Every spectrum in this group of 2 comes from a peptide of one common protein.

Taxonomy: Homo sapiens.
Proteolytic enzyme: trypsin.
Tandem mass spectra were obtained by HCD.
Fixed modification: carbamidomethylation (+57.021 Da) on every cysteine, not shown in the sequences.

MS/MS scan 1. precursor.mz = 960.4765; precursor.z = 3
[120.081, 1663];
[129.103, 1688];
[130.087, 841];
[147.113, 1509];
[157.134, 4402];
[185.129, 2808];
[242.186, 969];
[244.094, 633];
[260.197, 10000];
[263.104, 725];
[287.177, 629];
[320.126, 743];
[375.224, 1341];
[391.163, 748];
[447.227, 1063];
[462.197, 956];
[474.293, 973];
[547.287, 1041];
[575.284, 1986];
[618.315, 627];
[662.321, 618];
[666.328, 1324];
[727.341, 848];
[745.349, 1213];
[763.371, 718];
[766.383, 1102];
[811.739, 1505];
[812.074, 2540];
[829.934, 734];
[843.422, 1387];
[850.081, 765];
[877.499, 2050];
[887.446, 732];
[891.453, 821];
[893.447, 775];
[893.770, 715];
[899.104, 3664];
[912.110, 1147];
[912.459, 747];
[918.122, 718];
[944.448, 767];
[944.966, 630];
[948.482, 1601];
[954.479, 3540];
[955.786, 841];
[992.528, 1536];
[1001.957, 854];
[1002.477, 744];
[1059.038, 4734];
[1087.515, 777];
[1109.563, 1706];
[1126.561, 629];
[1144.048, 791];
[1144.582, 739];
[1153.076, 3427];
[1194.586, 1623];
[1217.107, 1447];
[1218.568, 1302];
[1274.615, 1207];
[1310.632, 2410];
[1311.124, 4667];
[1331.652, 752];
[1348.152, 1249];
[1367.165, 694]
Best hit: AIFDGASTPTHHLSLHSDDSSTKVDIK, very strong, 99%
Ion assignments:
| m/z | ion |
|---|---|
| 147.113 | y1+ |
| 260.197 | y2+ |
| 375.224 | y3+ |
| 474.293 | y4+ |
| 877.499 | y8+ |
| 992.528 | y9+ |
| 1194.586 | y11+ |
| 1331.652 | y12+ |
| 666.328 | y12++ |
| 766.383 | y14++ |
| 891.453 | y16++ |
| 1059.038 | y19++ |
| 1109.563 | y20++ |
| 1153.076 | y21++ |
| 1217.107 | y23++ |
| 1274.615 | y24++ |
| 850.081 | y24+++ |
| 1348.152 | y25++ |
| 899.104 | y25+++ |
| 185.129 | b2+ |
| 447.227 | b4+ |
| 575.284 | b6+ |
| 662.321 | b7+ |
| 763.371 | b8+ |
| 843.422 | b16++ |
| 944.448 | b18++ |
| 1001.957 | b19++ |
| 1310.632 | b25++ |
| 1367.165 | b26++ |
| 129.103 | y1-H2O+ |
| 130.087 | y1-NH3+ |
| 242.186 | y2-H2O+ |
| 745.349 | b8-H2O+ |
| 157.134 | a2+ |
| 547.287 | a6+ |
| 954.479 | precursor-H2O+++ |
| 244.094 | internal-DGA |
| 263.104 | internal-FD |
| 320.126 | internal-FDG |
| 391.163 | internal-FDGA |
| 120.081 | imm F |
| 1311.124 | b25++ 13C |

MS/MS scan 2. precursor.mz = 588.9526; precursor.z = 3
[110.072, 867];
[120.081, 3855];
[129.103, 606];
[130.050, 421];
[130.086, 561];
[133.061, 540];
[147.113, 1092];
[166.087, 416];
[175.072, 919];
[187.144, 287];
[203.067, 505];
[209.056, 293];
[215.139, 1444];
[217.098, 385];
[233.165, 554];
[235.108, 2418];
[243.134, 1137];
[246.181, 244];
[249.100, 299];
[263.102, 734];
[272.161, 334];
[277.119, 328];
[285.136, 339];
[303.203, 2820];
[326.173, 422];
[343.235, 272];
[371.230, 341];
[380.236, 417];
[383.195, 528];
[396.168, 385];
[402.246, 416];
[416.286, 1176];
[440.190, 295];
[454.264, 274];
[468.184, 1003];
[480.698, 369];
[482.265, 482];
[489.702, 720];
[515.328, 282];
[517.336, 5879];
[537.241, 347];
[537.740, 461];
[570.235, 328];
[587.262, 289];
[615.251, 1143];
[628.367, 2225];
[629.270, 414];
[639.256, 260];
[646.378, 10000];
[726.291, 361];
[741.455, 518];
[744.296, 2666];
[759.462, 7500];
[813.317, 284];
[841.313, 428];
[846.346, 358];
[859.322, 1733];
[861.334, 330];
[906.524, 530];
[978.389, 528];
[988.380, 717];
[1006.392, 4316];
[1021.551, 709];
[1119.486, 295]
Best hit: DSQHFEN[Deamidated]FLETIGVK, very strong, 99%
Ion assignments:
| m/z | ion |
|---|---|
| 147.113 | y1+ |
| 246.181 | y2+ |
| 303.203 | y3+ |
| 416.286 | y4+ |
| 517.336 | y5+ |
| 646.378 | y6+ |
| 759.462 | y7+ |
| 380.236 | y7++ |
| 906.524 | y8+ |
| 1021.551 | y9+ |
| 203.067 | b2+ |
| 468.184 | b4+ |
| 615.251 | b5+ |
| 744.296 | b6+ |
| 859.322 | b7+ |
| 1006.392 | b8+ |
| 1119.486 | b9+ |
| 129.103 | y1-H2O+ |
| 130.086 | y1-NH3+ |
| 628.367 | y6-H2O+ |
| 741.455 | y7-H2O+ |
| 371.230 | y7-H2O++ |
| 726.291 | b6-H2O+ |
| 841.313 | b7-H2O+ |
| 988.380 | b8-H2O+ |
| 175.072 | a2+ |
| 440.190 | a4+ |
| 587.262 | a5+ |
| 187.144 | internal-TI-CO |
| 215.139 | internal-TI |
| 235.108 | internal-N[Deamidated]F-CO |
| 243.134 | internal-LE |
| 263.102 | internal-N[Deamidated]F |
| 272.161 | internal-TIG |
| 277.119 | internal-FE |
| 285.136 | internal-HF |
| 110.072 | imm H |
| 120.081 | imm F |

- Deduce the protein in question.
  Cerebral cavernous malformations 2 protein (CCM2, Q9BSQ5).

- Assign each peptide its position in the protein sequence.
  AIFDGASTPTHHLSLHSDDSSTKVDIK (232-258), DSQHFENFLETIGVK (361-375).

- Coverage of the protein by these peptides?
  Of 444 residues, they cover 42 (9%).